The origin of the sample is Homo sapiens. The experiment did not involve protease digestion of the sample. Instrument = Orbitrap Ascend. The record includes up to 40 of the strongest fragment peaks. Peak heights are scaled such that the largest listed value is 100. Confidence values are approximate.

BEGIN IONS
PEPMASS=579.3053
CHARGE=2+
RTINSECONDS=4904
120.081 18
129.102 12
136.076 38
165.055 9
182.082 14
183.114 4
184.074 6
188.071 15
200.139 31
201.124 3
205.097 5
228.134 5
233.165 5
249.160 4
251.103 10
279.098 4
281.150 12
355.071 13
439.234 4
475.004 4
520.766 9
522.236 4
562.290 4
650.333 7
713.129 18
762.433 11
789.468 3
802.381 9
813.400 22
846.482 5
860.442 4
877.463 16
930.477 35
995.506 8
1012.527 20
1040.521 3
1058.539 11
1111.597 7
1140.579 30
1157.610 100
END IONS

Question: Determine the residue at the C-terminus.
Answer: V (valine).

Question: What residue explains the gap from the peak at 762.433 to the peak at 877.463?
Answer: Gap: 115.030 | Match: aspartate (D) | Residue mass: 115.027

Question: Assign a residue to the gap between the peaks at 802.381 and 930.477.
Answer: It works out to 128.096, which fits lysine (K) (residue mass 128.095).

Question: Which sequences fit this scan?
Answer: NLKKFMDYV
Match confidence: 0.99

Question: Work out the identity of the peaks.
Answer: 120.081 immonium F; 136.076 immonium Y; 200.139 a2; 228.134 b2; 281.150 y2; 439.234 b7++; 520.766 b8++; 522.236 internal-KFMD; 762.433 b6; 802.381 y6; 860.442 b7-NH3; 877.463 b7; 930.477 y7; 1012.527 a8; 1040.521 b8; 1157.610 parent